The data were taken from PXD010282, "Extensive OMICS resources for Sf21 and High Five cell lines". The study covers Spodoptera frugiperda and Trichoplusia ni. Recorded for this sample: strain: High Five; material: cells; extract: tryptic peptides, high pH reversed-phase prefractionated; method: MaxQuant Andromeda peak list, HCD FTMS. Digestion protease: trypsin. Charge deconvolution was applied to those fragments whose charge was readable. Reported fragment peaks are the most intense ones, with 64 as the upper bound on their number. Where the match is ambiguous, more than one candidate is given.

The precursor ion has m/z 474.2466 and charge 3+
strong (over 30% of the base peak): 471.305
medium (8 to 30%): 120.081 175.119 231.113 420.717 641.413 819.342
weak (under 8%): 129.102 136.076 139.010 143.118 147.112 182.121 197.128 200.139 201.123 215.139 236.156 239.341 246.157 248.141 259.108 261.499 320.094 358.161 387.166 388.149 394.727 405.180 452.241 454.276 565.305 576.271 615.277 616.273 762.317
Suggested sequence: QFEIDM(+15.99)GIPAKR
Assignment confidence: confident
Modifications: oxidation on M6; Chemical formula: C62H101N17O19S; Calculated mass: 1419.7180 Da; Share of listed intensity explained: 71%; Bond coverage: 6 of 11; Order not shown by the fragments: Q1-E3, G7-I8, P9-K11
Fragment ions:
120.081  Imm-F
175.119  y_1
200.139  internal AK
236.156  y_4²⁺
248.141  a_2
259.108  b_2-NH3
320.094  internal DM(+15.99)G
358.161  internal EID
387.166  b_3-H2O
388.149  b_3-NH3
394.727  y_7²⁺
405.180  b_3
452.241  y_8²⁺
454.276  y_4-NH3
471.305  y_4
615.277  b_5-H2O
641.413  y_6
762.317  b_6-H2O
819.342  b_7-H2O